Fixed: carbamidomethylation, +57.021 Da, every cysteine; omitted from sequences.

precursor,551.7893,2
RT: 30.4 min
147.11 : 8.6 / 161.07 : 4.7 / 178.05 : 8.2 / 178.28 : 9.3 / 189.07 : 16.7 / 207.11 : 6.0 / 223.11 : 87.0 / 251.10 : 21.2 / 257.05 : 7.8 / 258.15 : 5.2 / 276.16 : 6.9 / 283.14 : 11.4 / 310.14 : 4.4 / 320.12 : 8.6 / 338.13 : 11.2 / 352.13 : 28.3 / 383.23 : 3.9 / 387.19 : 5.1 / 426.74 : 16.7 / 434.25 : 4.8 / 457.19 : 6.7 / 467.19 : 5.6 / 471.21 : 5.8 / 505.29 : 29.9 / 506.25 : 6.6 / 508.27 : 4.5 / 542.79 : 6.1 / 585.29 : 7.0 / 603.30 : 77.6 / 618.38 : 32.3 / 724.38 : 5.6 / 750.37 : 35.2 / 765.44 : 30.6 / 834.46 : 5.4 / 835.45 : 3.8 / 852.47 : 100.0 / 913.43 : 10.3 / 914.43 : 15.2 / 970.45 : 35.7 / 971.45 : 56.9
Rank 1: SYSFIARMK
Posterior probability: 0.99
Formula: C50H79N13O13S
Calculated mass: 1101.5641 Da
Error: -0.0 ppm
Intensity explained: 51%
Backbone bonds with an ion: 7 of 8
Observed mass: 1101.564 Da
Order not fixed by the main ion series: R7-M8
Marked peaks: 147.11 -> y1 +K, 434.25 -> y3 +RM, 505.29 -> y4 +A, 618.38 -> y5 +I, 765.44 -> y6 +F, 383.23 -> y6(2+), 852.47 -> y7 +S, 426.74 -> y7(2+), 508.27 -> y8(2+) +Y, 251.10 -> b2 +SY, 338.13 -> b3 +S, 834.46 -> y7-18, 835.45 -> y7-17, 320.12 -> b3-18, 467.19 -> b4-18, 223.11 -> a2, 310.14 -> a3, 542.79 -> prec-18(2+)
Probable co-eluting peptide: MGYFPTEEK, charge 2, m/z 551.25; its peaks: 189.07 -> b2, 276.16 -> y2, 352.13 -> b3, 506.25 -> y4, 603.30 -> y5, 750.37 -> y6, 913.43 -> y7, 970.45 -> y8

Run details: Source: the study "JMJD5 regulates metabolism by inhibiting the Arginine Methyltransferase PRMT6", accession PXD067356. Organisms in this study: Homo sapiens and Mus musculus. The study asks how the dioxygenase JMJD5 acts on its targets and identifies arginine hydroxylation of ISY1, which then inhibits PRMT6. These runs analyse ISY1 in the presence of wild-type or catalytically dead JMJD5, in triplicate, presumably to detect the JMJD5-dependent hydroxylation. Sample conditions: genotype: JMJD5 wild type. Protease: trypsin. The instrument was Orbitrap Fusion Lumos, and the fragmentation method was HCD.